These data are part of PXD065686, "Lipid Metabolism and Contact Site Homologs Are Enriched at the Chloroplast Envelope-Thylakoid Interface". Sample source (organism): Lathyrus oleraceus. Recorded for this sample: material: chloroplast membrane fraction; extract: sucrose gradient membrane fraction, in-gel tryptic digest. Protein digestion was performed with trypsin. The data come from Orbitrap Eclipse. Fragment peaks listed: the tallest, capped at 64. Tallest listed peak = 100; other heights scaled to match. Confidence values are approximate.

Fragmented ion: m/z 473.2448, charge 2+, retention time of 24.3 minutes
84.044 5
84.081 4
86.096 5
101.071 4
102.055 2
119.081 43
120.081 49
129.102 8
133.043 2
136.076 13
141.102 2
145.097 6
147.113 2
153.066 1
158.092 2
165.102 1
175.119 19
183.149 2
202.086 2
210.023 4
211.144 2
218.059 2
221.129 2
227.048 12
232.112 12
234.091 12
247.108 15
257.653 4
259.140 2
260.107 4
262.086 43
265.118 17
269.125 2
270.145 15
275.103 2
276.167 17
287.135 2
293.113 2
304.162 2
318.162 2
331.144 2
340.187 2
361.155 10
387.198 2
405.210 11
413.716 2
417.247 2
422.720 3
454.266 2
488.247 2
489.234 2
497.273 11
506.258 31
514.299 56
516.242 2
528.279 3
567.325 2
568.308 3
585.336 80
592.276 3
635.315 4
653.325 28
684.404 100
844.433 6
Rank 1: TC[Carbamidomethyl]VAPLER (firm, 99%)
Modifications: carbamidomethylation on C2
Formula: C39H68N12O13S
Calculated monoisotopic mass: 944.4750 Da
Error: +0.1 ppm
Share of listed intensity explained: 56%
Backbone bonds with an ion: 7 of 7
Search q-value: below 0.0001
Protein match: Mitochondrial adenine nucleotide transporter BTL3 (KIW84_054018, A0A9D4WUH5)
Position in protein: 146-153
Protein's organism: Pisum sativum
Peak assignments:
y1	175.119
y2	304.162
y3	417.247
y4	514.299
y4^2+	257.653
y5	585.336
y6	684.404
y7	844.433
y7^2+	422.720
b2	262.086
b3	361.155
y1-17	158.092
y2-17	287.135
y4-17	497.273
y5-18	567.325
y5-17	568.308
y7-18^2+	413.716
a2	234.091
PL-28 internal	183.149
PL internal	211.144
C[Carbamidomethyl]V-28 internal	232.112
C[Carbamidomethyl]V internal	260.107
C[Carbamidomethyl]VA internal	331.144
PLE internal	340.187
Imm-E-18	84.044
Imm-L/I	86.096
Imm-E	102.055
Imm-C(cam)	133.043